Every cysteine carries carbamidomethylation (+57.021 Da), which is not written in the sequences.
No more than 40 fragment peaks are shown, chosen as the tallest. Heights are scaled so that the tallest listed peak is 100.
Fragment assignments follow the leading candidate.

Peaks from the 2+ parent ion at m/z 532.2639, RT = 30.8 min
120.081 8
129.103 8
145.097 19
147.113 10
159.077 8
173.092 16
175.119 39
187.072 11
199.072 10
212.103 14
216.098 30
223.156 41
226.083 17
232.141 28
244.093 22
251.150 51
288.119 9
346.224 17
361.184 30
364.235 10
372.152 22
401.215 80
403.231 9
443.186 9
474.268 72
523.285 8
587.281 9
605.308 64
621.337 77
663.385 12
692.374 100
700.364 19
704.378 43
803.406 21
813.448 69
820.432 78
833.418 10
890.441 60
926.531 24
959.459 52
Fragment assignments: 175.119: y1 +R | 232.141: y2 +G | 361.184: y3 +E | 474.268: y4 +I | 621.337: y5 +F | 692.374: y6 +A | 820.432: y7 +Q | 244.093: b2 +NE | 372.152: b3 +Q | 443.186: b4 +A | 803.406: y7-NH3 | 226.083: b2-H2O | 216.098: a2 | 159.077: int EG-CO | 187.072: int EG | 120.081: F immonium
Proposed peptide: NEQAFIEGR - 0.99
Chemical formula: C45H70N14O16
Calculated monoisotopic mass: 1062.5094 Da
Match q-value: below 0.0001
Protein match: Transcription elongation factor GreA (greA, Q2RM50)
Position in protein: 55-63
Taxon: Moorella thermoacetica
Precursor neutral mass: 1062.513 Da
Stretches of unproven order: N1-E2
Likely also present: HLLLADPER (2+), giving 251.150: b2 | 364.235: b3 | 401.215: y3 | 587.281: y5 | 663.385: b6 | 700.364: y6 | 813.448: y7 | 926.531: y8

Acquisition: This sample is of Moorella thermoacetica ATCC 39073 origin. Sample details: strain: ATCC 39073. Proteins were digested with trypsin. Instrument used: Orbitrap Fusion Lumos. Fragmentation used: HCD.